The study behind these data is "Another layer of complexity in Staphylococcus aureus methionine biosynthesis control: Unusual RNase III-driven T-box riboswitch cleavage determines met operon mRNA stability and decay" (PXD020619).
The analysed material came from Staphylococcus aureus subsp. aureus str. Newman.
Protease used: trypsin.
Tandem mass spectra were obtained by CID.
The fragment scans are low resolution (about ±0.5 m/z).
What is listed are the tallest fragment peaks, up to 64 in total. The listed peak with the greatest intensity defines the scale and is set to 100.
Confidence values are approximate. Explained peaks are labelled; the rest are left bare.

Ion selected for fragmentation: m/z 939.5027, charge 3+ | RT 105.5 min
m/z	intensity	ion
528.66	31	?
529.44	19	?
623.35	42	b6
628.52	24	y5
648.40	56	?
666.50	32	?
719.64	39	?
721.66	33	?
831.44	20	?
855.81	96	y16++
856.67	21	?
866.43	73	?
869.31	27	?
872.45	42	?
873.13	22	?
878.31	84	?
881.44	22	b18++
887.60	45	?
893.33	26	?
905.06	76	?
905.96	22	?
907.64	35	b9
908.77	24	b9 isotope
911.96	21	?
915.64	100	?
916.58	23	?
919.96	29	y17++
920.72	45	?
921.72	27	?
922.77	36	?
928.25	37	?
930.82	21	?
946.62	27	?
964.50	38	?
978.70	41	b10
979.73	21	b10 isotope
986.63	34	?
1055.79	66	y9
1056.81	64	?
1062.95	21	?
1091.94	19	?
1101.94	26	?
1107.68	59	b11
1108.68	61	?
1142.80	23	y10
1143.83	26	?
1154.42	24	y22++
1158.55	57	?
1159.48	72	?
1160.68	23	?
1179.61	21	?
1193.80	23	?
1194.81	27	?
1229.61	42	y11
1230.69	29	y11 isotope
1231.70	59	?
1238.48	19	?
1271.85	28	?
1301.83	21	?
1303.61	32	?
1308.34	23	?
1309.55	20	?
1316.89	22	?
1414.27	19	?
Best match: GQPQVIANVAEPAQIASSPNTDVLLQR
P(correct): 0.90
Mods: none | Bonds covered: 9 of 26 | Measured neutral mass: 2815.486 Da